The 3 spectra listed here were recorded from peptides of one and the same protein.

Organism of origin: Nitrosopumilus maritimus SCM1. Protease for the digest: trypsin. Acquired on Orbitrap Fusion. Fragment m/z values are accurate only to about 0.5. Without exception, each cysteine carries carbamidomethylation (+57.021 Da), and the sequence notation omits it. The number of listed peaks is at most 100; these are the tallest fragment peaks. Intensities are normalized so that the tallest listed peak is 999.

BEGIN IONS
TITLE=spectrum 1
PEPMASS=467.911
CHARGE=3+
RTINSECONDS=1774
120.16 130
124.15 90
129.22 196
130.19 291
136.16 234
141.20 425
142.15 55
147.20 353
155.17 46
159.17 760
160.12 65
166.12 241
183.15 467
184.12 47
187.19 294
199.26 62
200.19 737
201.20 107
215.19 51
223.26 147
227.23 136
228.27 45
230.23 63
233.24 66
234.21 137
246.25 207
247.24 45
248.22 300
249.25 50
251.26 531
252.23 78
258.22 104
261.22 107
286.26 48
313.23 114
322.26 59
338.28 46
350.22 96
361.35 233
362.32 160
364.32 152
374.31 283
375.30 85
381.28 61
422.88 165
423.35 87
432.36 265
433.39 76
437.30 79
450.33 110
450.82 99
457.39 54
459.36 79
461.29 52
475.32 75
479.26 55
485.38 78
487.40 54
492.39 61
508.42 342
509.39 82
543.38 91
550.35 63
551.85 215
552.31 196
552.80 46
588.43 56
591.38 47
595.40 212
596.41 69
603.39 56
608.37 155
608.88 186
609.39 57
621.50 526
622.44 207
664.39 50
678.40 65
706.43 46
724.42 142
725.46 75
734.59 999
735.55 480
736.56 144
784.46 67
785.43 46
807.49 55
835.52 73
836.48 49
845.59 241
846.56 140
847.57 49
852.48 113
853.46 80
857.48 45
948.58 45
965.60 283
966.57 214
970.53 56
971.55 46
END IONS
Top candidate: GELHLQEYWVK
Confidence: high, 99%
Matched peaks:
159.17 → imm W
147.20 → y1
187.19 → b2
130.19 → y1-NH3
965.60 → y7
432.36 → y3
136.16 → imm Y
551.85 → y8²⁺
966.57 → y7 isotope
595.40 → y4
246.25 → y2
129.22 → y1-H2O
608.37 → y9²⁺
724.42 → y5
852.48 → y6
853.46 → y6 isotope
437.30 → b4
433.39 → y3 isotope
725.46 → y5 isotope
835.52 → y6-NH3
596.41 → y4 isotope
678.40 → b6
550.35 → b5
970.53 → b8
807.49 → b7
836.48 → y6-NH3 isotope
706.43 → y5-H2O
948.58 → y7-NH3

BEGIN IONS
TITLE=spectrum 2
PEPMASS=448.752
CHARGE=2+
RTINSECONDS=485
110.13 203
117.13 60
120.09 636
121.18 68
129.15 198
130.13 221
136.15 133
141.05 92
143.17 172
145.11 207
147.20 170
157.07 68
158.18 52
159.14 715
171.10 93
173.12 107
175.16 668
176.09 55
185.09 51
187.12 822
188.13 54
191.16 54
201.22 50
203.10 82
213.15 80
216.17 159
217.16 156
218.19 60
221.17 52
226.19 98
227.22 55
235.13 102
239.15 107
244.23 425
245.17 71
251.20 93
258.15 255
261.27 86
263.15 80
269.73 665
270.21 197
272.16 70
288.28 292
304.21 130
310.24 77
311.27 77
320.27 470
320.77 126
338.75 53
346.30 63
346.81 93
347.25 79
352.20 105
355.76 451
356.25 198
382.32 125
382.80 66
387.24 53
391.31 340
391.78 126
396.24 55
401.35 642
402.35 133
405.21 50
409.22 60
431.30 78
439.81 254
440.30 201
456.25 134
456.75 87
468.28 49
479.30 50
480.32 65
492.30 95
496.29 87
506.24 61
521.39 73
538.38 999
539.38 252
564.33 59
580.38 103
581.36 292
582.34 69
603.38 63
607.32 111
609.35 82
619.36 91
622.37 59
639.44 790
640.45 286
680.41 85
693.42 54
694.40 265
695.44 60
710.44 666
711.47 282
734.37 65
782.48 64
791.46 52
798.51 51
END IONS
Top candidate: DAATHLIR
Confidence: high, 99%
Matched peaks:
538.38 → y4
187.12 → b2
639.44 → y5
159.14 → a2
175.16 → y1
710.44 → y6
269.73 → y4²⁺
401.35 → y3
320.27 → y5²⁺
355.76 → y6²⁺
391.31 → y7²⁺
288.28 → y2
640.45 → y5 isotope
711.47 → y6 isotope
258.15 → b3
439.81 → prec-H2O²⁺
539.38 → y4 isotope
110.13 → imm H
402.35 → y3 isotope
496.29 → b5
609.35 → b6
521.39 → y4-NH3
622.37 → y5-NH3
693.42 → y6-NH3
468.28 → a5

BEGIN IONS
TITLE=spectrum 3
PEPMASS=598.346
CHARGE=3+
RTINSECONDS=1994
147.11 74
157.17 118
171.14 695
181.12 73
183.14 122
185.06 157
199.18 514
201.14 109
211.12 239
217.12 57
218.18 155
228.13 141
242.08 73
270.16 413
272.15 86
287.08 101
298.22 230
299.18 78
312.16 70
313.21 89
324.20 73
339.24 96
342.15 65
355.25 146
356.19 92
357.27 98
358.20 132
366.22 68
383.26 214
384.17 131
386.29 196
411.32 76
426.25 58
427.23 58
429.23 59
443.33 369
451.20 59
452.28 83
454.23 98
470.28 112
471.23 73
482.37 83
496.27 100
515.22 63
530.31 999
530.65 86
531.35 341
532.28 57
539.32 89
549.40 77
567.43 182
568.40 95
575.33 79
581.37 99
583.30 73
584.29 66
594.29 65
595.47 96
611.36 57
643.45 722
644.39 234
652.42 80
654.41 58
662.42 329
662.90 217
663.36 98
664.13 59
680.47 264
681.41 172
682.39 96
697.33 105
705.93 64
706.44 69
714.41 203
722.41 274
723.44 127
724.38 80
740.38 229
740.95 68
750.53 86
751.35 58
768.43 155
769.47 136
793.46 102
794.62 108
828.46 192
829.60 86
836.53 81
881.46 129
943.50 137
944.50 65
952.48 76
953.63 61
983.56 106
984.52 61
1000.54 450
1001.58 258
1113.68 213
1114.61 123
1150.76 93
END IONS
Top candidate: VVAISPLIGDNAISGPAAK
Confidence: high, 99%
Matched peaks:
530.31 → y6
643.45 → y7
171.14 → a2
199.18 → b2
1000.54 → y11
270.16 → b3
443.33 → y5
662.42 → y14²⁺
680.47 → b7
1001.58 → y11 isotope
644.39 → y7 isotope
383.26 → b4
1113.68 → y12
714.41 → y8
386.29 → y4
828.46 → y9
567.43 → b6
218.18 → y2
943.50 → y10
1114.61 → y12 isotope
470.28 → b5
201.14 → y2-NH3
983.56 → y11-NH3
793.46 → b8
1150.76 → b12
829.60 → y9 isotope
272.15 → y3-NH3
452.28 → b5-H2O
549.40 → b6-H2O
147.11 → y1
181.12 → b2-H2O
944.50 → y10 isotope
705.93 → y15²⁺
984.52 → y11-NH3 isotope

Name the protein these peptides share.
LPPG domain containing protein (Nmar_0626, A9A393).

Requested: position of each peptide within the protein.
DAATHLIR (104-111), GELHLQEYWVK (155-165), VVAISPLIGDNAISGPAAK (230-248).

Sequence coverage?
Out of 319 residues, 38; that is 12%.